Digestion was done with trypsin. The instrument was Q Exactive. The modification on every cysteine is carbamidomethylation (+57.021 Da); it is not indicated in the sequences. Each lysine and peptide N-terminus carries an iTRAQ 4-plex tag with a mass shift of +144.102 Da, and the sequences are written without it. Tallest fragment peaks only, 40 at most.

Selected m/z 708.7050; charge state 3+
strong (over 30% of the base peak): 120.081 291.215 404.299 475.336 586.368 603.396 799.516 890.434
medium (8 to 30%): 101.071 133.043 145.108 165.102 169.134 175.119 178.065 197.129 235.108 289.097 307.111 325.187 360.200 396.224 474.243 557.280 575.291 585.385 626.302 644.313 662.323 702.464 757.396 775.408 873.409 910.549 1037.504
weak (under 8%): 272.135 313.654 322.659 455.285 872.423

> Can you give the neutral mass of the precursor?
The neutral mass is 2123.093 Da, from (m/z − 1.00728) × 3.

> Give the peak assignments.
* 291.215 = y1
* 404.299 = y2
* 475.336 = y3
* 603.396 = y4
* 702.464 = y5
* 799.516 = y6
* 360.200 = b2
* 474.243 = b3
* 575.291 = b4
* 662.323 = b5
* 775.408 = b6
* 890.434 = b7
* 1037.504 = b8
* 585.385 = y4-18
* 586.368 = y4-17
* 910.549 = y7-17
* 557.280 = b4-18
* 644.313 = b5-18
* 757.396 = b6-18
* 872.423 = b7-18
* 873.409 = b7-17
* 169.134 = int. PV-28
* 197.129 = int. PV
* 289.097 = int. CQ
* 325.187 = int. QPV
* 396.224 = int. PVQA
* 101.071 = Q immonium
* 120.081 = F immonium
* 133.043 = C(cam) immonium
* 145.108 = cleaved tag

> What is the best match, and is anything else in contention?
SQNTSLDFCQPVQAIK
Certainty: 99%